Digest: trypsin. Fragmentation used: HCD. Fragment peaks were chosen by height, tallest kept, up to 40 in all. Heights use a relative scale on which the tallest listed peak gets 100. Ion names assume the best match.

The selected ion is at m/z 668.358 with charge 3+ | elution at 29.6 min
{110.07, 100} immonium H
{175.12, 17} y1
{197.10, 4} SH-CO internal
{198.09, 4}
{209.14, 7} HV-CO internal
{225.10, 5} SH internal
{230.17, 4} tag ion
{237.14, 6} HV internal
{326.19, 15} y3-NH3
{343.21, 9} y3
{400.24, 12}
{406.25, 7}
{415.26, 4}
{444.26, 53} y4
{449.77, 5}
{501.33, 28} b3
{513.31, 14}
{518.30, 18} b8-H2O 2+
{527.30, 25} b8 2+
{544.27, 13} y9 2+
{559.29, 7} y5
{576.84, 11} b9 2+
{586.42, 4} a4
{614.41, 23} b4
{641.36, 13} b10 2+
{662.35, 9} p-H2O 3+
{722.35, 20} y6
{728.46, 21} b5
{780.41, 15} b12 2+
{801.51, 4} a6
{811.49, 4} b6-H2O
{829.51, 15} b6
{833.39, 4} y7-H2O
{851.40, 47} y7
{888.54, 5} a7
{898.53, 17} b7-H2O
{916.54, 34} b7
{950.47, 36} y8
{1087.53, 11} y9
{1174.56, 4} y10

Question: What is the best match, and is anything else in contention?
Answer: {"(tmt)-GITINTSHVEYDTPAR": "99%"}

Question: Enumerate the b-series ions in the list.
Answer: b3, b4, b5, b6, b7, b8, b9, b10 and b12.

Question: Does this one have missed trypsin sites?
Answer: Zero missed sites.

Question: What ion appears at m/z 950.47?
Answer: The peak at m/z 950.47 comes from y8, that is, the last 8 residues (VEYDTPAR), charge 1+.